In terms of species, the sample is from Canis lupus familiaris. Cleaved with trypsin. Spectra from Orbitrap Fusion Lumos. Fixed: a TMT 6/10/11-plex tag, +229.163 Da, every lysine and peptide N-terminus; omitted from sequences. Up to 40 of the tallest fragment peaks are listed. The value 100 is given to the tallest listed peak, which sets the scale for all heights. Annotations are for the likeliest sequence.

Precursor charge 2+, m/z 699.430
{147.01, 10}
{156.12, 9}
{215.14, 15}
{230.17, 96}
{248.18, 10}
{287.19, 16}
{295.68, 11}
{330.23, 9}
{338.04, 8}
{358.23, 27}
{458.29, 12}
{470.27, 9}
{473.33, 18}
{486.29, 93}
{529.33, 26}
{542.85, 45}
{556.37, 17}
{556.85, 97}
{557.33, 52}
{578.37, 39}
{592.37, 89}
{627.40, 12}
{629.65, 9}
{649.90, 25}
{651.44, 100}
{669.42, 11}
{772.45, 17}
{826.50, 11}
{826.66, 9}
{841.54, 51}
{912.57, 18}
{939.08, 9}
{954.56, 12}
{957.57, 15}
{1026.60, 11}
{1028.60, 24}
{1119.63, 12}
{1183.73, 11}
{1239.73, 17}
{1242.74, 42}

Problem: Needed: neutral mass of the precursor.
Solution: 1396.845 Da; that is (m/z − 1.00728) times 2.

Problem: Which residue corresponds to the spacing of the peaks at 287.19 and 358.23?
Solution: The gap equals 71.04 and corresponds to alanine (A), which has a residue mass of 71.04.

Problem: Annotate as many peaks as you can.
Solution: y2+ +PV 215.14, y6+ 841.54, y7+ +A 912.57, b1+ +G 287.19, b2+ +A 358.23, b3+ +Q 486.29, b4+ +A 557.33, b7++ +PTK 556.85, b8+ +A 1183.73, b8++ 592.37, a2+ 330.23, a3+ 458.29, a4+ 529.33, int(PTK) 556.37, int(APTK) 627.40, intact tag 230.17

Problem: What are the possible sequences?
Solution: GAQAPTKAPV
P(correct): 99%
Not ruled out: none close

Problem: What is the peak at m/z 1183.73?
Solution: The ion b8+ gives the peak at m/z 1183.73; it corresponds to the first 8 residues (GAQAPTKA), charge 1+.

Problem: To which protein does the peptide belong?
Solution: Ribosomal protein L29 (RPL29, A0A8I3QB33), residues 248 to 257; number of other genes with the same peptide: 4.

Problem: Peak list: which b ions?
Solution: b1, b2, b3, b4, b7 and b8.